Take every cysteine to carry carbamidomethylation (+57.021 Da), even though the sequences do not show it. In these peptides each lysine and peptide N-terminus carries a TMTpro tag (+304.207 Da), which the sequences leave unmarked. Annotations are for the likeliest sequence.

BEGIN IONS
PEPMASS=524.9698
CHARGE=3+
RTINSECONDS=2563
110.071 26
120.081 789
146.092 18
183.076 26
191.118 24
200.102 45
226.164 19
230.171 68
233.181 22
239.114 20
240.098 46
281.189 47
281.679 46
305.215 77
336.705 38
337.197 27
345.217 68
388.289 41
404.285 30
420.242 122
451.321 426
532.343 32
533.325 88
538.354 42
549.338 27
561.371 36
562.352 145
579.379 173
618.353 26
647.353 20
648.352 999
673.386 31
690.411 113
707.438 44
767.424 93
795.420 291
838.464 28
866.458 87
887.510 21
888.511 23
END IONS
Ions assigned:
451.321: y1 +K
226.164: y1^2+
579.379: y2 +Q
707.438: y3 +Q
420.242: b1 +D
533.325: b2 +L
648.352: b3 +D
795.420: b4 +F
866.458: b5 +A
561.371: y2-18
562.352: y2-17
281.679: y2-17^2+
690.411: y3-17
767.424: a4
838.464: a5
200.102: internal-AQ
120.081: imm F
305.215: intact tag
Best hit: DLDFAQQK
How sure: near certain
Elemental formula: C58[13C]14H115N13[15N]4O21; Monoisotopic mass: 1571.8805 Da; Error: +4.5 ppm; Share of listed intensity explained: 83%; Residues whose order the peaks leave open: none

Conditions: Organism: Homo sapiens. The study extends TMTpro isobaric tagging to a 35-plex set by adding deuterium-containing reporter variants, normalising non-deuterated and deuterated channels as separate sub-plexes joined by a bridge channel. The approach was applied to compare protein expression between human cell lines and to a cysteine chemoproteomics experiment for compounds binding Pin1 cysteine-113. Sample details: material: cells. The proteins underwent trypsin digestion. These are HCD spectra.